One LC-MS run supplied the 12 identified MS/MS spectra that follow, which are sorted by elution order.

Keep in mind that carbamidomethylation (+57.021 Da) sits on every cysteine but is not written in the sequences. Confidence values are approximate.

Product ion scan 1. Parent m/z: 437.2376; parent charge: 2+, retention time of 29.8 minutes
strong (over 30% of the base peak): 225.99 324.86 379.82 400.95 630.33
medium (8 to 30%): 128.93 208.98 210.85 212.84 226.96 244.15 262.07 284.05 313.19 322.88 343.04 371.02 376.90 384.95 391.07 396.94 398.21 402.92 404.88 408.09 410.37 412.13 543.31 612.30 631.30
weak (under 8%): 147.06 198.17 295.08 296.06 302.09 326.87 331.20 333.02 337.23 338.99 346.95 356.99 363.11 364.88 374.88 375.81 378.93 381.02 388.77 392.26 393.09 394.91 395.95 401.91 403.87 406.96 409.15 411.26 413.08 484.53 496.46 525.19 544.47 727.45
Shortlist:
- DKSLPADK (confidence 99%)
Calculated mass: 872.4603 Da
Mass error: +0.3 ppm
From protein: 6-phosphogluconate dehydrogenase, decarboxylating (SPBC660.16, P78812)
Position in protein: 465-472
Assigned peaks:
| m/z | ion |
|---|---|
| 147.06 | y1 |
| 225.99 | b2-H2O |
| 244.15 | b2 |
| 262.07 | y2 |
| 313.19 | b3-H2O |
| 331.20 | b3 |
| 379.82 | y7++ |
| 525.19 | y5-H2O |
| 543.31 | y5 |
| 544.47 | y5 M+1 |
| 612.30 | b6 |
| 630.33 | y6 |
| 631.30 | y6 M+1 |
| 727.45 | b7 |

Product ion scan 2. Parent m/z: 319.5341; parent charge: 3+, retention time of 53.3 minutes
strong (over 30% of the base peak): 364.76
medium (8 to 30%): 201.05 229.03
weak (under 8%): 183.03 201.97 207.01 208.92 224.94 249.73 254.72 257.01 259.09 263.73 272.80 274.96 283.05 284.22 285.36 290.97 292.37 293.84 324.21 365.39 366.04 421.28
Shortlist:
- DLLAARKVA (confidence 90%)
Calculated mass: 955.5815 Da
Mass error: -1.0 ppm
From protein: Probable asparagine synthetase [glutamine-hydrolyzing] (asn1, P78753)
Position in protein: 287-295
Assigned peaks:
| m/z | ion |
|---|---|
| 201.05 | a2 |
| 229.03 | b2 |
| 272.80 | y5++ |
| 364.76 | y7++ |

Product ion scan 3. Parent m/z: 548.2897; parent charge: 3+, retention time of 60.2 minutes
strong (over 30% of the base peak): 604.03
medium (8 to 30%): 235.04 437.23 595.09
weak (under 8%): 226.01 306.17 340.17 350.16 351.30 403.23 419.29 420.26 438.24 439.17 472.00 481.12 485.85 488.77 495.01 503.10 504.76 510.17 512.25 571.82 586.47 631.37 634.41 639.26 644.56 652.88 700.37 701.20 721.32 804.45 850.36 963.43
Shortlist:
- DKIRYQSLSDPHAL (confidence 90%)
Calculated mass: 1641.8475 Da
Mass error: -0.1 ppm
From protein: Heat shock protein 90 homolog (swo1, P41887)
Position in protein: 44-57
Assigned peaks:
| m/z | ion |
|---|---|
| 419.29 | y4-H2O |
| 420.26 | y4-H2O M+1 |
| 437.23 | y4 |
| 438.24 | y4 M+1 |
| 481.12 | b12+++ |
| 503.10 | b8++ |
| 510.17 | y13+++ |
| 595.09 | b10-H2O++ |
| 604.03 | b10++ |
| 700.37 | y12++ |
| 721.32 | b12++ |

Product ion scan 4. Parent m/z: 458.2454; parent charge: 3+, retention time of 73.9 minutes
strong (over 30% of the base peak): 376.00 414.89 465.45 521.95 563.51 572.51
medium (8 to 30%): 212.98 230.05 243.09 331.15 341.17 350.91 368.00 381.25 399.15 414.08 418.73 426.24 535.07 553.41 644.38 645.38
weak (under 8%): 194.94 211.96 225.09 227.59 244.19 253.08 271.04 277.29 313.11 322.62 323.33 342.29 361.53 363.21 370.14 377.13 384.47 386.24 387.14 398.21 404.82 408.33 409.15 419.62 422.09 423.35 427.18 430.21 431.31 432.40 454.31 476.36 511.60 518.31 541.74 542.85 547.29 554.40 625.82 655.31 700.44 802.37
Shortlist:
- DNTITGAFVIKGH (confidence 99%)
Calculated mass: 1371.7147 Da
Mass error: -0.2 ppm
From protein: Elongation factor 1-gamma (tef3, P40921)
Position in protein: 344-356
Assigned peaks:
| m/z | ion |
|---|---|
| 212.98 | y2 or b2-NH3 |
| 230.05 | b2 |
| 313.11 | b3-H2O |
| 331.15 | b3 |
| 341.17 | y3 |
| 350.91 | y6++ |
| 386.24 | y7++ |
| 414.89 | y8++ |
| 426.24 | b4-H2O |
| 454.31 | y4 |
| 465.45 | y9++ |
| 521.95 | y10++ |
| 553.41 | y5 |
| 554.40 | y5 M+1 |
| 563.51 | y11-H2O++ |
| 572.51 | y11++ |
| 655.31 | b7-H2O |
| 700.44 | y6 |
| 802.37 | b8-H2O |

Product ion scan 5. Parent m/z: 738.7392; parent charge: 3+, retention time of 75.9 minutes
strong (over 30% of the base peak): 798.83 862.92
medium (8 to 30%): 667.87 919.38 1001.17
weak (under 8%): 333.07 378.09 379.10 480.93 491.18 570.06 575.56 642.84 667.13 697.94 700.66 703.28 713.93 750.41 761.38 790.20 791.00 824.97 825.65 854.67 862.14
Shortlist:
- DVYLKPYFVEAYRPIRKG (confidence 90%)
Calculated mass: 2213.1997 Da
Mass error: -1.8 ppm
From protein: Cell division cycle protein 48 (cdc48, Q9P3A7)
Position in protein: 152-169
Assigned peaks:
| m/z | ion |
|---|---|
| 378.09 | b3 |
| 379.10 | b3 M+1 |
| 480.93 | y8++ |
| 700.66 | y17+++ |
| 713.93 | b17+++ |
| 798.83 | y13++ |
| 862.92 | y14++ |

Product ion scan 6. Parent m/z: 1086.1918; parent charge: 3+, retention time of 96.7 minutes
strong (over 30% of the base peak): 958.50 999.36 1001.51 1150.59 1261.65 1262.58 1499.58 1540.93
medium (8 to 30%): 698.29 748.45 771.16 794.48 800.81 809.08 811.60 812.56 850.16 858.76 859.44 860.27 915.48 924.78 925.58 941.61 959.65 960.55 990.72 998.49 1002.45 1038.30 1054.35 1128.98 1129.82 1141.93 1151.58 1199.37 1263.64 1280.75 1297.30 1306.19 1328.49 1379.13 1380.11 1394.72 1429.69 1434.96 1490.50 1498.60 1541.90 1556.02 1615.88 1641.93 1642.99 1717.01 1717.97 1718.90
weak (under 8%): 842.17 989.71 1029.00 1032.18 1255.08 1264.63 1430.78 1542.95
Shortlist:
- DSANLTNREPYPAWTPENELPLTKEEIE (confidence 90%)
Calculated mass: 3255.5572 Da
Mass error: -1.1 ppm
From protein: 1,3-beta-glucan synthase component bgs4 (bgs4, O74475)
Position in protein: 183-210
Assigned peaks:
| m/z | ion |
|---|---|
| 698.29 | b7-H2O |
| 748.45 | y6 |
| 771.16 | y13++ |
| 850.16 | b15-H2O++ |
| 958.50 | y8 |
| 959.65 | y8 M+1 |
| 998.49 | y17++ |
| 1001.51 | b9 |
| 1002.45 | b9 M+1 |
| 1029.00 | b18++ |
| 1128.98 | y19++ |
| 1255.08 | b22++ |
| 1261.65 | b11 |
| 1262.58 | b11 M+1 |
| 1328.49 | y22++ |
| 1379.13 | y23++ |
| 1429.69 | b13 |
| 1430.78 | b13 M+1 |
| 1540.93 | y13 |
| 1541.90 | y13 M+1 |
| 1615.88 | b14 |
| 1641.93 | y14 |
| 1717.01 | b15 |
| 1717.97 | b15 M+1 |

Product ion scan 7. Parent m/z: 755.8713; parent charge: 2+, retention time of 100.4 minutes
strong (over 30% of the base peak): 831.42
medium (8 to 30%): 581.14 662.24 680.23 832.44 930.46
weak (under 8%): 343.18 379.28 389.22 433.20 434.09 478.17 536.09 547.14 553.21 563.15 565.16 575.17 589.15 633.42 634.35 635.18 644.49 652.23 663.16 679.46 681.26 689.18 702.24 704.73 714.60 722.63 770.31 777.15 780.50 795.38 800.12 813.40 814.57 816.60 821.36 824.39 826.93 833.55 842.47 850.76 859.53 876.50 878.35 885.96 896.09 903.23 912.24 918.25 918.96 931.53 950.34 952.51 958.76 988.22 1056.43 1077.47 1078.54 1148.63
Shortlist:
- DSCAFVPTPFTIR (confidence 99%)
Calculated mass: 1509.7286 Da
Mass error: -0.4 ppm
From protein: Eukaryotic translation initiation factor 3 subunit F (eif3f, O43060)
Position in protein: 172-184
Assigned peaks:
| m/z | ion |
|---|---|
| 434.09 | b4 |
| 563.15 | b5-H2O |
| 581.14 | b5 |
| 633.42 | y5 |
| 634.35 | y5 M+1 |
| 662.24 | b6-H2O |
| 663.16 | b6-H2O M+1 |
| 680.23 | b6 |
| 681.26 | b6 M+1 |
| 813.40 | y7-H2O |
| 814.57 | y7-H2O M+1 |
| 831.42 | y7 |
| 832.44 | y7 M+1 |
| 878.35 | b8 |
| 930.46 | y8 |
| 931.53 | y8 M+1 |
| 1077.47 | y9 |
| 1078.54 | y9 M+1 |

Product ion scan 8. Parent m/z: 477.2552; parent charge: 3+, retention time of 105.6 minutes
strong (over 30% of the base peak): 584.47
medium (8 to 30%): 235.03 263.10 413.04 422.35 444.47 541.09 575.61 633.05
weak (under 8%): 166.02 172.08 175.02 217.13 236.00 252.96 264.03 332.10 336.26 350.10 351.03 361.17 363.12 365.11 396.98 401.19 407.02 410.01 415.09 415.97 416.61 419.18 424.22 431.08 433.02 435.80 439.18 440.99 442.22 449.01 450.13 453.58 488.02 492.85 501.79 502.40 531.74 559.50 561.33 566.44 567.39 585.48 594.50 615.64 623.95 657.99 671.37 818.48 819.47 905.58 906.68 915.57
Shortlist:
- DFSPFKKGFLPF (confidence 99%)
Calculated mass: 1428.7442 Da
Mass error: -0.3 ppm
From protein: SWI/SNF and RSC complexes subunit ssr2 (ssr2, O14470)
Position in protein: 304-315
Assigned peaks:
| m/z | ion |
|---|---|
| 166.02 | y1 |
| 235.03 | a2 |
| 263.10 | y2 or b2 |
| 350.10 | b3 |
| 351.03 | b3 M+1 |
| 422.35 | b11+++ |
| 439.18 | y11+++ |
| 541.09 | y9++ |
| 584.47 | y10++ or b10++ |
| 623.95 | b11-H2O++ |
| 633.05 | b11++ |
| 657.99 | y11++ |

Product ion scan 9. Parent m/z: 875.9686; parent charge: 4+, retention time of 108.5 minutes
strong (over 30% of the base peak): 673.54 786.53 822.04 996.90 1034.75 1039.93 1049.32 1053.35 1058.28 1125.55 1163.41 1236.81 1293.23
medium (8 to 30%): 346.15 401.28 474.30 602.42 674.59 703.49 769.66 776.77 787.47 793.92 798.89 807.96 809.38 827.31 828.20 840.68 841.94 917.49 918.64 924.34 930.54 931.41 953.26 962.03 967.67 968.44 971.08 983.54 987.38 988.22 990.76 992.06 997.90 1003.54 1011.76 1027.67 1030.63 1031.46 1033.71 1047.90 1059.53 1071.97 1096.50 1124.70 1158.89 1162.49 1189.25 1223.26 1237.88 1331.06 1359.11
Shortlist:
- DTLAIAQKGLIEGGETHLFTPMFLMIAKKPET (confidence 99%)
Calculated mass: 3499.8459 Da
Mass error: -0.2 ppm
From protein: Sterol 24-C-methyltransferase erg6 (erg6, O14321)
Position in protein: 345-376
Assigned peaks:
| m/z | ion |
|---|---|
| 346.15 | y3 |
| 401.28 | b4 |
| 474.30 | y4 |
| 602.42 | y5 |
| 673.54 | y6 |
| 674.59 | y6 M+1 |
| 703.49 | y12++ |
| 786.53 | y7 |
| 917.49 | y8 |
| 918.64 | y8 M+1 |
| 930.54 | y25+++ |
| 996.90 | y27+++ |
| 1011.76 | b10 |
| 1030.63 | y9 |
| 1058.28 | y29+++ |
| 1124.70 | b11 or y20++ |
| 1162.49 | b22++ |
| 1189.25 | y21++ |
| 1331.06 | y24++ |

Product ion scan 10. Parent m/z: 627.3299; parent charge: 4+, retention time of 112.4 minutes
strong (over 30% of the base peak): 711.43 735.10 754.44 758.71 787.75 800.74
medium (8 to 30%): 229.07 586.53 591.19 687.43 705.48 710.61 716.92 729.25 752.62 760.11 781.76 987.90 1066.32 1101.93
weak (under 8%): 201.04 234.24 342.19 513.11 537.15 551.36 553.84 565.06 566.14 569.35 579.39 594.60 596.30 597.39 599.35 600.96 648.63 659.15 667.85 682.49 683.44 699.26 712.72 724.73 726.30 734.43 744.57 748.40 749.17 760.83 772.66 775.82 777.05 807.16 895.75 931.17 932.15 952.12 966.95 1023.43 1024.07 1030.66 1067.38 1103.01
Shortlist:
- DLINNLGVIAKSGTKQFMEAAASGA (confidence 98%)
Calculated mass: 2505.2897 Da
Mass error: +0.3 ppm
From protein: Heat shock protein 90 homolog (swo1, P41887)
Position in protein: 89-113
Assigned peaks:
| m/z | ion |
|---|---|
| 201.04 | a2 |
| 229.07 | b2 |
| 234.24 | y3 |
| 342.19 | b3 |
| 683.44 | b6 |
| 687.43 | b19+++ |
| 711.43 | b20+++ |
| 735.10 | b21+++ |
| 752.62 | b22-H2O+++ |
| 758.71 | b22+++ |
| 760.11 | y23+++ |
| 781.76 | b23-H2O+++ or b23-NH3+++ |
| 787.75 | b23+++ |
| 1030.66 | b19++ |
| 1066.32 | b20++ |
| 1101.93 | b21++ |

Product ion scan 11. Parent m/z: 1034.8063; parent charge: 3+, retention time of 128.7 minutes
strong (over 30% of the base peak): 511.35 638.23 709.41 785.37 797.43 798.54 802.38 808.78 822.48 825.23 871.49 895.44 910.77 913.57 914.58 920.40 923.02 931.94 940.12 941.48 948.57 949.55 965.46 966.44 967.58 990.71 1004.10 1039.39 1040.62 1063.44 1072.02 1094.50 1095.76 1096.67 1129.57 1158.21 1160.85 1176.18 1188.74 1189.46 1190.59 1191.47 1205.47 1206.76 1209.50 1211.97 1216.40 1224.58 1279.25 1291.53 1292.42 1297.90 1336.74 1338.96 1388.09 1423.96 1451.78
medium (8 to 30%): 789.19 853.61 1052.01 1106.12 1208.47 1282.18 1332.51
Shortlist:
- DLPTDGWQIYFNGATSQNQGSLAQSEQF (confidence 90%)
Calculated mass: 3101.4003 Da
Mass error: -1.0 ppm
From protein: UPF0619 GPI-anchored membrane protein C1322.10 (SPCC1322.10, O94549)
Position in protein: 88-115
Assigned peaks:
| m/z | ion |
|---|---|
| 638.23 | y5 |
| 709.41 | y6 |
| 785.37 | b7 |
| 822.48 | y7 |
| 913.57 | b8 |
| 914.58 | b8 M+1 |
| 966.44 | y9 |
| 1094.50 | y10 |
| 1189.46 | b10 |
| 1190.59 | b10 M+1 |
| 1208.47 | y11 |
| 1336.74 | y12 or b11 |

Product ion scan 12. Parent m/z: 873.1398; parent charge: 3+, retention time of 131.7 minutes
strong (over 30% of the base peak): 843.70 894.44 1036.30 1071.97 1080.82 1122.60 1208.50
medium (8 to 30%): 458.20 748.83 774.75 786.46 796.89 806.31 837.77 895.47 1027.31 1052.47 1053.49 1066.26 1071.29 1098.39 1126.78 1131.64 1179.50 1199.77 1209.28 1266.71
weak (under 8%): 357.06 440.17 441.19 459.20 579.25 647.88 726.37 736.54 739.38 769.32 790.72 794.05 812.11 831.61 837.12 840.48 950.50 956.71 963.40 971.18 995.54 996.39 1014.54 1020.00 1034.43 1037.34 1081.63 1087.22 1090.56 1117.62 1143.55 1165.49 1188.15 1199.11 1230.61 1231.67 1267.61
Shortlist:
- DQLTPITPLMLALSAGTPAFRGYLA (confidence 99%)
Calculated mass: 2616.3985 Da
Mass error: -0.4 ppm
From protein: Glutamate--cysteine ligase (gcs1, Q09768)
Position in protein: 330-354
Assigned peaks:
| m/z | ion |
|---|---|
| 357.06 | b3 |
| 440.17 | b4-H2O |
| 458.20 | b4 |
| 459.20 | b4 M+1 |
| 579.25 | y5 |
| 647.88 | b12++ |
| 726.37 | y6 |
| 769.32 | b7 |
| 812.11 | b16++ |
| 894.44 | y8 |
| 895.47 | y8 M+1 |
| 995.54 | y9 |
| 996.39 | y9 M+1 |
| 1020.00 | b20++ |
| 1034.43 | y10-H2O |
| 1052.47 | y10 |
| 1053.49 | y10 M+1 |
| 1080.82 | y21++ |
| 1098.39 | b21++ |
| 1126.78 | b22++ |
| 1208.50 | b23++ |

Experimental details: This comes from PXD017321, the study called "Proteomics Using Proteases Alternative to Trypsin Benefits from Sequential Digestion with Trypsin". Sample organism: Schizosaccharomyces pombe OY26. Sample conditions: strain: oy26; material: whole cell lysate; extract: in-gel digest with AspN. Enzyme: Asp-N. Instrument: LTQ Orbitrap Elite (fragmentation by CID). Fragment m/z values are accurate only to about 0.5.